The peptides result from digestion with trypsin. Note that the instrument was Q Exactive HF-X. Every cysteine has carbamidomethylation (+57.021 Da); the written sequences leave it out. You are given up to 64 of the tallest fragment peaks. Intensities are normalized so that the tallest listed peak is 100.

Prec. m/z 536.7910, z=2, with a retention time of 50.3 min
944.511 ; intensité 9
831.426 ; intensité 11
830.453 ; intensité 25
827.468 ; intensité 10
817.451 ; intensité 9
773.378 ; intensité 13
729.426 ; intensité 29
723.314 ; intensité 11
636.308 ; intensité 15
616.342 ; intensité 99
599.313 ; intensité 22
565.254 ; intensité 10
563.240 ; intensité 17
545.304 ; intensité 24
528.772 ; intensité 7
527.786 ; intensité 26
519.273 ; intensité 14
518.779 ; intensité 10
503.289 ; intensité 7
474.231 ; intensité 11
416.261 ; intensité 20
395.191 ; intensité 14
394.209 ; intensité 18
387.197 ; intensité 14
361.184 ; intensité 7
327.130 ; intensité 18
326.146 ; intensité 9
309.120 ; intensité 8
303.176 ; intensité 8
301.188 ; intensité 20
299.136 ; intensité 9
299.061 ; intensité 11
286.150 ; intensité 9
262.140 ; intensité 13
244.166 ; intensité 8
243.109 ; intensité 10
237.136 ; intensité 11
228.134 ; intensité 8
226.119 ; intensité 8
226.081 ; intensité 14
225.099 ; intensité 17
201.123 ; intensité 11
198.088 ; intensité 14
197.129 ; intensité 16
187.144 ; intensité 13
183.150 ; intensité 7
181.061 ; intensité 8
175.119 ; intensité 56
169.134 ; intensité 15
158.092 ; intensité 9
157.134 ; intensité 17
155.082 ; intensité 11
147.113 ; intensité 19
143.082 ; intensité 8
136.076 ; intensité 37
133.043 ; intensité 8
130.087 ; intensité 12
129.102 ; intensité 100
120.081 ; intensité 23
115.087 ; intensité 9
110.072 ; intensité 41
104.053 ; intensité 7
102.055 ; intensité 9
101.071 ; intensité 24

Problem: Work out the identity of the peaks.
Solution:
* 175.119 = y1 +R
* 303.176 = y2 +Q
* 416.261 = y3 +I
* 545.304 = y4 +E
* 616.342 = y5 +A
* 729.426 = y6 +I
* 944.511 = y8 +NT
* 243.109 = b2 +QN
* 158.092 = y1-NH3
* 286.150 = y2-NH3
* 599.313 = y5-NH3
* 225.099 = b2-H2O
* 226.081 = b2-NH3
* 326.146 = b3-H2O
* 327.130 = b3-NH3
* 101.071 = a1
* 527.786 = precursor-H2O²⁺
* 102.055 = imm E

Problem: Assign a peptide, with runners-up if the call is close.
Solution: QNTIAEIQR (99%)

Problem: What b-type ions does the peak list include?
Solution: b2.

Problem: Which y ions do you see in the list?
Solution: y1, y2, y3, y4, y5, y6 and y8.